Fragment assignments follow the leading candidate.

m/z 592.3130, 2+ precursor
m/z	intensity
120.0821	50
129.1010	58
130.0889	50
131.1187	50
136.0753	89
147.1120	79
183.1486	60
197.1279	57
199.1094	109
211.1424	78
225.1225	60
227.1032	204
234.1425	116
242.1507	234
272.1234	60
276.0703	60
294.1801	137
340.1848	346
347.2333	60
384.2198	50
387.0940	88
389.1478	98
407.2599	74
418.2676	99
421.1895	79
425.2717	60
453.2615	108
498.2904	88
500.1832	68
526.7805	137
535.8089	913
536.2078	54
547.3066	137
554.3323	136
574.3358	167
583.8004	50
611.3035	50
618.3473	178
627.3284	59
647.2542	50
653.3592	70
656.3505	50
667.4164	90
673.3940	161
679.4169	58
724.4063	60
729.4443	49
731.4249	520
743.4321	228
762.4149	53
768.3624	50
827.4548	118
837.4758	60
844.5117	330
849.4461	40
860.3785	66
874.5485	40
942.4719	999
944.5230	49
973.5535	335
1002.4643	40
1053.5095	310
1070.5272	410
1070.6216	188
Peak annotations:
147.1120: y1
294.1801: y2
407.2599: y3
554.3323: y4
667.4164: y5
827.4548: y6
942.4719: y7
1070.5272: y8
242.1507: b2
129.1010: y1-H2O
1053.5095: y8-NH3
225.1225: b2-NH3
500.1832: b4-NH3
583.8004: precursor-NH3++
389.1478: internal DC[+57.0215]I
421.1895: internal C[+57.0215]IF
120.0821: Imm-F
Call: IQDC[+57.0215]IFLFK
Confidence: secure
Modifications: carbamidomethylation on C4; Calculated mass: 1182.6107 Da; Mass error: +0.6 ppm; Share of listed intensity explained: 34%; Backbone bonds with an ion: 8 of 8; Neutral mass: 1182.611 Da

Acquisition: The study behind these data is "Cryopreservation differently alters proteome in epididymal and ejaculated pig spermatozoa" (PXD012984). Sample source (organism): Sus scrofa domesticus. Sample details: material: spermatozoa. Peptides were produced with trypsin as the protease. Spectrometer: TripleTOF 5600.